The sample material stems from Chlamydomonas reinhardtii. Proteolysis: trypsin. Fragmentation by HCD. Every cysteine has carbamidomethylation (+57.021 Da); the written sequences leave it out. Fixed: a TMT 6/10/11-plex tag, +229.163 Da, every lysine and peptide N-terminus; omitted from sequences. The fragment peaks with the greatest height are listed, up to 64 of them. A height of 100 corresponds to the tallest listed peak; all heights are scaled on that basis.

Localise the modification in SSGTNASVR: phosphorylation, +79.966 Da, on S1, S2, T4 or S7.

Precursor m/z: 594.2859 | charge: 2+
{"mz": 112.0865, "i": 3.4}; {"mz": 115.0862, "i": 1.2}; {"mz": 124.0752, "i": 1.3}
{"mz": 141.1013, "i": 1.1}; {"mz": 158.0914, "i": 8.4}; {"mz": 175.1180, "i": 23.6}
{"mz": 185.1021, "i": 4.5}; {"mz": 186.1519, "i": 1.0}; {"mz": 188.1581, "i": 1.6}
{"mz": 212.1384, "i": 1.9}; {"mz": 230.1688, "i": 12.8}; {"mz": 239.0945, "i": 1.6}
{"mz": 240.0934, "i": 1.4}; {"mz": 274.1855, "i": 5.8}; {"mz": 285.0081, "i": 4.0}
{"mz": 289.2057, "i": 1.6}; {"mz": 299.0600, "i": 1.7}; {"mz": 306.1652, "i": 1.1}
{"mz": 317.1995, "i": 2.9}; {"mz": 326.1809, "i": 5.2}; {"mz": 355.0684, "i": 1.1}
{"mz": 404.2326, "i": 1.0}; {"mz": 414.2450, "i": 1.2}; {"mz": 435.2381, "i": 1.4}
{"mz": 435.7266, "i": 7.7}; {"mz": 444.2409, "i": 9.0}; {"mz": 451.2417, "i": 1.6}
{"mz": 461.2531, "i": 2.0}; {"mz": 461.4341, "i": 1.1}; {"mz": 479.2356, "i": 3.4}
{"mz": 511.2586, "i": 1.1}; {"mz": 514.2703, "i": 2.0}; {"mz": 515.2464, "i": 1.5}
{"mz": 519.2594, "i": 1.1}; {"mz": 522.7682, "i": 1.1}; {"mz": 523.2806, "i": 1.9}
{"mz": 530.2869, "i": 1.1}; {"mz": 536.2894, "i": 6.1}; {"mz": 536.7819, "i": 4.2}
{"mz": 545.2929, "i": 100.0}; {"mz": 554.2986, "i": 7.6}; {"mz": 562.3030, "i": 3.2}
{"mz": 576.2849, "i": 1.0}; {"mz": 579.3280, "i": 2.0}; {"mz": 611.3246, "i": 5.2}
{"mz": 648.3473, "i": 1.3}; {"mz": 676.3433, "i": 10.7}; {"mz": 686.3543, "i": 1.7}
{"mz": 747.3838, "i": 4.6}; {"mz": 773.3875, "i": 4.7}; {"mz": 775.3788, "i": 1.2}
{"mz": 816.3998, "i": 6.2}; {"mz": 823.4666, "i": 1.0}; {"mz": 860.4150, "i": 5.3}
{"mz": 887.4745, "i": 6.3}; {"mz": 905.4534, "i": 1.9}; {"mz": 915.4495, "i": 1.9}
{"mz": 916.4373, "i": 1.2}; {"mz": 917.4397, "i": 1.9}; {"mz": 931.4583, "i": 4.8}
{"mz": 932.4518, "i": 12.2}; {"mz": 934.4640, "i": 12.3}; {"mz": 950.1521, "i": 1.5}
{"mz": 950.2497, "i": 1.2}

The location is S7: SSGTNAS[+79.9663]VR. Evidence: b4 at 562.3030, b5 at 676.3433 and b6 at 747.3838. Fits S7. Does not fit T4. Judged by b4 at 562.3030, b5 at 676.3433 and b6 at 747.3838, the fit is to S7 and not to S2. There is a fit between b4 at 562.3030, b5 at 676.3433 and b6 at 747.3838 and S7, and none between b4 at 562.3030, b5 at 676.3433 and b6 at 747.3838 and S1.

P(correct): 0.99
Ion assignments: 112.0865 is immonium R-17; 158.0914 is y1-17; 175.1180 is y1; 230.1688 is tag ion; 274.1855 is y2; 289.2057 is a1; 317.1995 is b1; 404.2326 is b2; 414.2450 is y4-98; 461.2531 is b3; 545.2929 is parent-98^2+; 562.3030 is b4; 648.3473 is a5; 676.3433 is b5; 686.3543 is y7-98; 747.3838 is b6; 773.3875 is y8-98; 816.3998 is b7-98